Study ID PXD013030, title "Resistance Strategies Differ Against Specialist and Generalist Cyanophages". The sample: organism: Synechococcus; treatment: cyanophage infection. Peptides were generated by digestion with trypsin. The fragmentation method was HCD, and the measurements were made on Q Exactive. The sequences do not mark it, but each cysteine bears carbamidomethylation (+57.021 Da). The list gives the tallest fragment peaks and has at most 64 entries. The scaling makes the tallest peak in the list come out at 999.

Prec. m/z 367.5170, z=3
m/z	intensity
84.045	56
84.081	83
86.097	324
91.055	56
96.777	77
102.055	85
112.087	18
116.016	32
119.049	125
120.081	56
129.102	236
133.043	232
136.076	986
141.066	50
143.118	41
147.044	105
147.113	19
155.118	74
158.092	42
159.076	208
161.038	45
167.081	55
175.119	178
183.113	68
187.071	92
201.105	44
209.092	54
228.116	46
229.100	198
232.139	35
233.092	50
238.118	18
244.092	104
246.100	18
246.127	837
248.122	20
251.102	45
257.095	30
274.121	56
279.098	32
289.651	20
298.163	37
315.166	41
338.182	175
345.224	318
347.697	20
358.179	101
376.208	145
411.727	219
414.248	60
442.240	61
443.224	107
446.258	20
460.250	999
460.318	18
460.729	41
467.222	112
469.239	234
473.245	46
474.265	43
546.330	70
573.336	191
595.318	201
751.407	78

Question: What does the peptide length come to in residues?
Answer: It contains 9 residues.

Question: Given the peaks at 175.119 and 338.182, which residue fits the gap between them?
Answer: The spacing comes out at 163.063. That corresponds to tyrosine (Y), residue mass 163.063.

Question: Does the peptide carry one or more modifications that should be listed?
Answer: None to report.

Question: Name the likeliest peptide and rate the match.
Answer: YDAGVKEYR (very strong, 99%)

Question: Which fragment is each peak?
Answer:
84.045	imm. E-H2O
84.081	imm. K-NH3
102.055	imm. E
112.087	imm. R-NH3
136.076	imm. Y
158.092	y(1)-NH3
175.119	y(1)
244.092	internal DAG
251.102	a(2)
279.098	b(2)
289.651	y(4)-NH3 2+
298.163	y(4) 2+
338.182	y(2)
347.697	y(5) 2+
376.208	y(6) 2+
411.727	y(7) 2+
460.729	y(8)-NH3 2+
467.222	y(3)
469.239	y(8) 2+
595.318	y(4)
751.407	y(6)

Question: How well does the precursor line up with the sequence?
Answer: Against the calculated m/z of 367.5172, the error is -0.6 ppm.

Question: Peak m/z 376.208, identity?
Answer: The peak at m/z 376.208 is the ion y(6) 2+, which here means the last 6 residues (GVKEYR), charge 2+.